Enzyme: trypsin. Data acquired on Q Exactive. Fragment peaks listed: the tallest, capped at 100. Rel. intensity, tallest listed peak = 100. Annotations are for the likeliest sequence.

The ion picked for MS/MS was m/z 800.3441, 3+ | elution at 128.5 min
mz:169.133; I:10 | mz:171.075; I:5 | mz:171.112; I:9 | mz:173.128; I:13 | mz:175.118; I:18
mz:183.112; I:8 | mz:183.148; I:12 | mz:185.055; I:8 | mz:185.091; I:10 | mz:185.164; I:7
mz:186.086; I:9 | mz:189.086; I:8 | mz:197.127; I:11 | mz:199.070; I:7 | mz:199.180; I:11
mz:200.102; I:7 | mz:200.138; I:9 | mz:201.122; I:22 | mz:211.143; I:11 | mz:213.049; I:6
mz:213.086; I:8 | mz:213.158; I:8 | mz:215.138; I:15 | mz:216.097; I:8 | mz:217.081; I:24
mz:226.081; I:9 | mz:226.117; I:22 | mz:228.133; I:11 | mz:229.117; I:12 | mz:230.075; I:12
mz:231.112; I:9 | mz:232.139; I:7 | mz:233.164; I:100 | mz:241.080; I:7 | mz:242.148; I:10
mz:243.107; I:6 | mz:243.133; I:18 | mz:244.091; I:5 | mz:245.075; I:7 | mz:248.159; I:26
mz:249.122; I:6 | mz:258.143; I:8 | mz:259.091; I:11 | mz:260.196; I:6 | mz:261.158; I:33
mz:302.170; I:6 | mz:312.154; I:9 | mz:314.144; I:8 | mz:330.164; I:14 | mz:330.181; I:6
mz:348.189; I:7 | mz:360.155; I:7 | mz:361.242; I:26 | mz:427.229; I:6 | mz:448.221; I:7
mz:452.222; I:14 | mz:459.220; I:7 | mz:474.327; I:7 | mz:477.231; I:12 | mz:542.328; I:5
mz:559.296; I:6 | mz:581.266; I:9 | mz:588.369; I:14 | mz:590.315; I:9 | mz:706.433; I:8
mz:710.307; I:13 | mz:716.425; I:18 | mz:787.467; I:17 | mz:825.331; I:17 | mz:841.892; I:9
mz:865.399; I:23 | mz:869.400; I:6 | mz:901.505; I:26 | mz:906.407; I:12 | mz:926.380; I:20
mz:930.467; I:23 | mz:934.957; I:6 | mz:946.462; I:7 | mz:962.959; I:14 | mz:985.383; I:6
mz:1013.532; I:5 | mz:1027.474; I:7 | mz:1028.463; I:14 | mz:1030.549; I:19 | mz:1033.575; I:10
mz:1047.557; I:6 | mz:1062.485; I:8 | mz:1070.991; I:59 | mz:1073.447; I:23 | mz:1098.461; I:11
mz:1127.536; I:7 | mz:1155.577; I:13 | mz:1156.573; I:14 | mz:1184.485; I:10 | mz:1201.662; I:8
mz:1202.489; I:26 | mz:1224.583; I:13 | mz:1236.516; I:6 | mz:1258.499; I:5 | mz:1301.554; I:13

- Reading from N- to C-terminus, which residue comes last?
  Arginine [R].

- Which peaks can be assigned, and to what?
  y1 = 175.118 | y2 = 232.139 | y4 = 452.222 | y5 = 581.266 | y6 = 710.307 | y7 = 825.331 | y8 = 926.380 | y9 = 1073.447 | y10 = 1202.489 | y11 = 1301.554 | b2 = 230.075 | b9 = 985.383 | b10 = 1098.461 | y10-H2O = 1184.485 | b2-NH3 = 213.049

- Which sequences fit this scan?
  DNPSEEAQNLVEFTDEEGYGR - secure, 99%

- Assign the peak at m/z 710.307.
  m/z 710.307 corresponds to y6, i.e. the last 6 residues (EEGYGR), charge 1+.